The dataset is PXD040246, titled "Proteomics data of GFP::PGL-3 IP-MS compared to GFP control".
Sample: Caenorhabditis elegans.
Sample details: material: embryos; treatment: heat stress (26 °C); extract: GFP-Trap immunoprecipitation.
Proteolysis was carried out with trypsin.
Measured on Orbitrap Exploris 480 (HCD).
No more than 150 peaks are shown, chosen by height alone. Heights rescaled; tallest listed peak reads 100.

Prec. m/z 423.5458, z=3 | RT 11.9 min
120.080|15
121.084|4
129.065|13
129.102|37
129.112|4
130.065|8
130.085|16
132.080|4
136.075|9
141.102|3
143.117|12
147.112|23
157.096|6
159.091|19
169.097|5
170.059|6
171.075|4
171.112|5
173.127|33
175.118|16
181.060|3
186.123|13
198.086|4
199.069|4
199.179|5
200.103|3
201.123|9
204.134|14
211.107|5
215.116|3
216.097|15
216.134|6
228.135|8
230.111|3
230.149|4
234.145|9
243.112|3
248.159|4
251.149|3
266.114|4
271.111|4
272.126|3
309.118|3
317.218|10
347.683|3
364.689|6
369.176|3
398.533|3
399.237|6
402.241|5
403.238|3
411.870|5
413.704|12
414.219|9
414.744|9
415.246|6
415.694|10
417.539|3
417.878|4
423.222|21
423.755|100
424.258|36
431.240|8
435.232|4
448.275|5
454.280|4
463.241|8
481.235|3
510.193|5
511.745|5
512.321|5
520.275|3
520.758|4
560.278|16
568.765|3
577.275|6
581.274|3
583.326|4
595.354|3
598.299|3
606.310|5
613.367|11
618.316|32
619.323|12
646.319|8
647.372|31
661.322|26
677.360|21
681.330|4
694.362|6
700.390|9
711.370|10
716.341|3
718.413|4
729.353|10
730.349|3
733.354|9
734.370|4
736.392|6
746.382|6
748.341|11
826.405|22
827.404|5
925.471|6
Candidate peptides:
#1 GATNVDQEHIGK (99%)
Modified residues: none
Monoisotopic mass: 1267.6157 Da
Mass error: -0.1 ppm
Bonds covered: 11 of 11
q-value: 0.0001
Assigned peaks: 129.102: y1-H2O; 147.112: y1; 826.405: y7; 130.085: y1-NH3; 204.134: y2; 186.123: y2-H2O; 129.065: b2; 413.704: y7(2+); 711.370: y6; 317.218: y3; 463.241: y8(2+); 694.362: y6-NH3; 925.471: y8; 511.745: y9-NH3(2+); 606.310: y11(2+); 827.404: y7 M+1; 510.193: int(DQEH); 454.280: y4; 583.326: y5; 417.878: parent-NH3(3+); 417.539: parent-H2O(3+); 230.111: b3; 347.683: y6-NH3(2+)